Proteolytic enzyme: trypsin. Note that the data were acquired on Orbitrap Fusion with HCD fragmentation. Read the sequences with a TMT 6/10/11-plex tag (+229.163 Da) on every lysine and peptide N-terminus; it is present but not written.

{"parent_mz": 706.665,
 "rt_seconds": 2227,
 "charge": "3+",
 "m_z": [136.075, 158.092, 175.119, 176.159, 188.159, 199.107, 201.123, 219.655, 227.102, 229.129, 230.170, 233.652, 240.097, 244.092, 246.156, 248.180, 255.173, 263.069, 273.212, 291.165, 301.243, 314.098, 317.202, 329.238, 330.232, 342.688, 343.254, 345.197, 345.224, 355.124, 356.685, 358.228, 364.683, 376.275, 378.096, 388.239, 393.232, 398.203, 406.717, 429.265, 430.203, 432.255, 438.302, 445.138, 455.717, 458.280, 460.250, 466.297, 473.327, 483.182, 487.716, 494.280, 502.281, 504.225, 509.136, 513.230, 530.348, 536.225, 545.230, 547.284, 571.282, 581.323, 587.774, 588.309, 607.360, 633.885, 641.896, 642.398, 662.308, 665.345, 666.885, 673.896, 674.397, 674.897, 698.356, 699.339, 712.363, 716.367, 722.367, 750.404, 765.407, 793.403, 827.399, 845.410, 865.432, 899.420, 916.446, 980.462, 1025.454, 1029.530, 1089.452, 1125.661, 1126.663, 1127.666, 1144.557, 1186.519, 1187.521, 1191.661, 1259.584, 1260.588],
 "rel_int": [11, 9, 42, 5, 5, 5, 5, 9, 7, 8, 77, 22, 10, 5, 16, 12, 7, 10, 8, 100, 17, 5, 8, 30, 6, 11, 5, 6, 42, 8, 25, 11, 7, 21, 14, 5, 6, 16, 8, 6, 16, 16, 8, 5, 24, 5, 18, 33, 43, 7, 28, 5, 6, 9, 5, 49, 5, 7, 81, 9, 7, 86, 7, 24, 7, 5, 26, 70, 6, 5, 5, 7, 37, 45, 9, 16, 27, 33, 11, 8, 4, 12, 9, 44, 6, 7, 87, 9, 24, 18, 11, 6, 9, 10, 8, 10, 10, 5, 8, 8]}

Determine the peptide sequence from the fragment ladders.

Precursor neutral mass is 2116.973 Da (m/z 706.665, charge state 3+).

y ladder, read from the C-terminal end, beginning with water plus a proton (19.018):
y1 175.119: +156.101 = R
y2 246.156: +71.037 = A
y3 345.224: +99.068 = V
y4 460.250: +115.026 = D
y5 588.309: +128.059 = Q
y6 716.367: +128.058 = Q
y7 845.410: +129.043 = E
y8 916.446: +71.036 = A
y9 1029.530: +113.084 = L/I
y10 1144.557: +115.027 = D
y11 1259.584: +115.027 = D
Step from the final y ion to the whole peptide (MH+): 858.40 = unidentified residues

b ions read from the N-terminal end; the starting point is a proton (1.007):
b1 329.238: +328.231 = V with the terminal +229.16
b2 466.297: +137.059 = H
b3 581.323: +115.026 = D
b4 712.363: +131.040 = M
b? 1089.452: +377.089 = unidentified residues

Across the two ladders, b 712.363 to the complement of y 1259.584: 147.04 = M(+15.99)

The match is the peptide VHDMM[+15.9949]DDIAEQQDVAR. Its calculated mass is 2116.972 Da. The ladders do not distinguish L from I.

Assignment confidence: very strong
Marked peaks:
158.092: y1-NH3
175.119: y1
229.129: y2-NH3
230.170: tag ion
233.652: b2^2
244.092: QD internal
246.156: y2
263.069: M[+15.9949]D internal
291.165: b3^2
301.243: a1
329.238: b1
345.224: y3
356.685: b4^2
378.096: M[+15.9949]DD internal
430.203: b5^2
438.302: a2
460.250: y4
466.297: b2
487.716: b6^2
509.136: DMM[+15.9949]D internal
536.225: b7-H2O^2
545.230: b7^2
571.282: y5-NH3
581.323: b3
588.309: y5
698.356: y6-H2O
699.339: y6-NH3
712.363: b4
716.367: y6
827.399: y7-H2O
845.410: y7
899.420: y8-NH3
916.446: y8
1025.454: b7-CH4SO
1029.530: y9
1089.452: b7
1144.557: y10
1259.584: y11
1260.588: y11+i